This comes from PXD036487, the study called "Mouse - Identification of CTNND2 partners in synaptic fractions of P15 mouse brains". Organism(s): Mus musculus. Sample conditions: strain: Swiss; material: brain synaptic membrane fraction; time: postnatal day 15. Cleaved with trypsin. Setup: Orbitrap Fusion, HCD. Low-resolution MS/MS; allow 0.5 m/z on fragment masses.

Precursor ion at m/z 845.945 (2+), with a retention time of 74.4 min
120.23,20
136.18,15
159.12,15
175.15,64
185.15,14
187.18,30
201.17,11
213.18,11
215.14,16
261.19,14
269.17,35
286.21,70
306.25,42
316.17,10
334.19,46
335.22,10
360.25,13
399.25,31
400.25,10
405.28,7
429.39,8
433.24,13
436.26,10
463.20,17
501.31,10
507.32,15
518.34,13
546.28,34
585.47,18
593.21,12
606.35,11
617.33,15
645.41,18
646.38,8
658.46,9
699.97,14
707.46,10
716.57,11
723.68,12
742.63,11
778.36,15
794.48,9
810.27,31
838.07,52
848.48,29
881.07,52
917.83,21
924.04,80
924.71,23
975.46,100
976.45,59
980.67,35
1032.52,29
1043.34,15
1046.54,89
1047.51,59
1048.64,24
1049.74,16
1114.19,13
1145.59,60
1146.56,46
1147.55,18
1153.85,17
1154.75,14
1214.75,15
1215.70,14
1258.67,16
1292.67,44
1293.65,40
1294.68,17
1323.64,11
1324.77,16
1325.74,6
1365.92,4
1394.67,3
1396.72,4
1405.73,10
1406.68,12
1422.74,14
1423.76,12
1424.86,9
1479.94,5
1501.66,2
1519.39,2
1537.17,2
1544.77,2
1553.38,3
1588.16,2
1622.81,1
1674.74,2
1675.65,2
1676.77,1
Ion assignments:
269.17  y2 +SY
593.21  y6
975.46  y9 +PRE
1046.54  y10 +A
1145.59  y11 +V
1292.67  y12 +F
1405.73  y13 +L
810.27  y15++ +DV
187.18  b2 +AD
286.21  b3 +V
399.25  b4 +L
546.28  b5 +F
645.41  b6 +V
1323.64  b13
1422.74  b14 +V
159.12  a2
518.34  a5
617.33  a6
1394.67  a14
120.23  imm F
136.18  imm Y
400.25  b4 isotope
646.38  b6 isotope
976.45  y9 isotope
1047.51  y10 isotope
1146.56  y11 isotope
1293.65  y12 isotope
1423.76  b14 isotope
Proposed peptide: ADVLFVAPREPGAVSY (high, 99%)
Share of listed intensity explained: 47%
Backbone bonds with an ion: 10 of 15
Protein match: Nicastrin (Ncstn, P57716)
Protein positions: 693-708
Neutral mass: 1689.875 Da
Order not fixed by the main ion series: P8-E10, P11-A13, S15-Y16